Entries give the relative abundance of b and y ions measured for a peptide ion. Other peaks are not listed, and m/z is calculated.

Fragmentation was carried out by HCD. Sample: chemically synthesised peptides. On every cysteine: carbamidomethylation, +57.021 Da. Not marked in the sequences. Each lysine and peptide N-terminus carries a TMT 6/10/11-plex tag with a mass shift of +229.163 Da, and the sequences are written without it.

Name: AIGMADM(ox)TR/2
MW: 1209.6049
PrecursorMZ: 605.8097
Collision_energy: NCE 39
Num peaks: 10
175.12 86 y1
276.17 29 y2
301.21 100 b1
414.29 37 b2
423.20 16 y3
471.31 31 b3
602.35 27 b4
673.39 14 b5
788.42 53 b6
797.33 2 y7

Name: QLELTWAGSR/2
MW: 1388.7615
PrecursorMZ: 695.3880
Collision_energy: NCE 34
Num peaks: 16
175.12 48 y1
319.17 10 y3
358.23 83 b1
390.21 15 y4
471.31 28 b2
576.29 16 y5
600.36 100 b3
677.34 22 y6
713.44 32 b4
790.42 20 y7
814.49 51 b5
919.46 24 y8
1000.57 7 b6
1032.55 50 y9
1071.60 15 b7
1215.66 17 b9

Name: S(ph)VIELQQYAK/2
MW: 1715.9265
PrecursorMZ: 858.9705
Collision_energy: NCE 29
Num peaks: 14
376.28 100 y1
397.17 68 b1
447.31 66 y2
609.32 43 b3
610.38 63 y3
738.36 32 b4
738.43 27 y4
851.45 23 b5
866.49 60 y5
979.58 72 y6
1108.62 56 y7
1221.70 38 y8
1270.63 11 b8
1320.77 25 y9

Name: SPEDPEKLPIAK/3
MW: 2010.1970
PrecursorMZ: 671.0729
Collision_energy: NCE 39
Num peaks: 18
317.20 56 b1
376.28 28 y1
447.31 32 y2
543.30 11 b3
560.40 7 y3
564.40 13 y6 2+
621.34 29 b7 2+
628.92 3 y7 2+
657.45 81 y4
658.32 100 b4
677.45 89 y8 2+
726.41 3 b9 2+
734.96 3 y9 2+
770.53 11 y5
782.95 3 b10 2+
818.47 2 b11 2+
848.01 8 y11 2+
884.42 5 b6

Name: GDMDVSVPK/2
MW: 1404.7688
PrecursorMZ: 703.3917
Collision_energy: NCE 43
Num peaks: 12
287.19 8 b1
376.28 21 y1
402.22 43 b2
473.33 100 y2
533.26 8 b3
572.40 5 y3
648.29 81 b4
659.43 5 y4
747.35 18 b5
758.50 3 y5
834.39 34 b6
933.45 6 b7